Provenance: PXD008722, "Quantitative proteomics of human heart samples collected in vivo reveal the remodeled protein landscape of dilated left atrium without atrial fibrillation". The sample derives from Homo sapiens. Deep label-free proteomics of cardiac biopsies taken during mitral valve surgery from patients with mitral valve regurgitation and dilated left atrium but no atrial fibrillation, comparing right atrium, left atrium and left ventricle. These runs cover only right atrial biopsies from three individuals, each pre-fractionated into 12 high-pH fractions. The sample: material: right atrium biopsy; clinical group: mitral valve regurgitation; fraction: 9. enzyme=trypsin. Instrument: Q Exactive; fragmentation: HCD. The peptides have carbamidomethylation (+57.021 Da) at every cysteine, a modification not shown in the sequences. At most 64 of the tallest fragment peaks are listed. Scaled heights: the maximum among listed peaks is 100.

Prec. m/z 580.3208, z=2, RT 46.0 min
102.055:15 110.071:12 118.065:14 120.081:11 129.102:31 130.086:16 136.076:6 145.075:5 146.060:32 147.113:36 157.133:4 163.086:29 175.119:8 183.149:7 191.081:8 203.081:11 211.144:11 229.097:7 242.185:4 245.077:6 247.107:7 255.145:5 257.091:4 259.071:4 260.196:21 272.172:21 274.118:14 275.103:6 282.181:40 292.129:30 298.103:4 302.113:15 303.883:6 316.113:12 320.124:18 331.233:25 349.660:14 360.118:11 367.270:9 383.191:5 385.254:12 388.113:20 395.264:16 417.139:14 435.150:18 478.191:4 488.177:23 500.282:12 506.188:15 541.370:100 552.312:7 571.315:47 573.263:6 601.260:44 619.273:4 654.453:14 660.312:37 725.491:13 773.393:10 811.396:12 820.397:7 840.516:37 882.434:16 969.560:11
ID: W[Trp->Kynurenin]EDAIPLALK
Confidence in the match: very likely
PTMs: oxidation to kynurenine on W1 | Precursor mass error: -1.2 ppm | Matched intensity: 68% | Cleavages seen: 8 of 9 | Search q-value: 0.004 | Protein's organism: Homo sapiens | Order not shown by the fragments: P6-L7
Marked peaks:
102.055 15 immonium E
110.071 12 ?
118.065 14 ?
120.081 11 ?
129.102 31 y1-H2O
130.086 16 y1-NH3
136.076 6 ?
145.075 5 ?
146.060 32 ?
147.113 36 y1
157.133 4 ?
163.086 29 a1
175.119 8 ?
183.149 7 int IP-CO
191.081 8 ?
203.081 11 ?
211.144 11 int IP
229.097 7 ?
242.185 4 y2-H2O
245.077 6 int ED
247.107 7 ?
255.145 5 ?
257.091 4 ?
259.071 4 ?
260.196 21 y2
272.172 21 ?
274.118 14 ?
275.103 6 ?
282.181 40 int AIP
292.129 30 a2
298.103 4 int EDA-H2O
302.113 15 b2-H2O
303.883 6 ?
316.113 12 int EDA
320.124 18 b2
331.233 25 y3
349.660 14 ?
360.118 11 ?
367.270 9 ?
383.191 5 ?
385.254 12 ?
388.113 20 ?
395.264 16 int AIPL
417.139 14 b3-H2O
435.150 18 b3
478.191 4 a4
488.177 23 b4-H2O
500.282 12 ?
506.188 15 b4
541.370 100 y5
552.312 7 ?
571.315 47 precursor-H2O^2+
573.263 6 ?
601.260 44 b5-H2O
619.273 4 b5
654.453 14 y6
660.312 37 ?
725.491 13 y7
773.393 10 ?
811.396 12 b7-H2O
820.397 7 ?
840.516 37 y8
882.434 16 b8-H2O
969.560 11 y9